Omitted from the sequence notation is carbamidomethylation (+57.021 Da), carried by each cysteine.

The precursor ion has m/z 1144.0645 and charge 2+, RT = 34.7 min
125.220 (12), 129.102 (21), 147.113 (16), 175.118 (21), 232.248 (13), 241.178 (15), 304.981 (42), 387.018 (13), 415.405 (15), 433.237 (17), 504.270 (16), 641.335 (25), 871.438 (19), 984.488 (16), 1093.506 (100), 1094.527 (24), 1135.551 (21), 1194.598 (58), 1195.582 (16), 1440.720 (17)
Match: KYNEQLAQEQALTEHANATK (prob. 0.90)
Mods: none
Monoisotopic mass: 2286.1240 Da
Precursor error: -4.2 ppm
Matched intensity: 30%
Bonds covered: 6 of 19
Protein: Condensin-2 complex subunit D3 (Ncapd3, Q6ZQK0)
Observed mass: 2286.114 Da
Residues whose order the peaks leave open: K1-A7, Q8-L12, T13-E14, N17-T19
Peaks accounted for: 147.113 = y1 | 433.237 = y4 | 504.270 = y5 | 641.335 = y6 | 871.438 = y8 | 1440.720 = y13 | 129.102 = y1-H2O | 1135.551 = precursor-NH3^2

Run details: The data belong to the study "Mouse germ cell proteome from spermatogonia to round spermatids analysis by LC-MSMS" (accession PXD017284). Material from Mus musculus was analysed. The sample: material: male germ cells; fraction: fraction 1. For digestion, trypsin was used. Fragmentation was carried out by HCD, with Q Exactive HF as the instrument.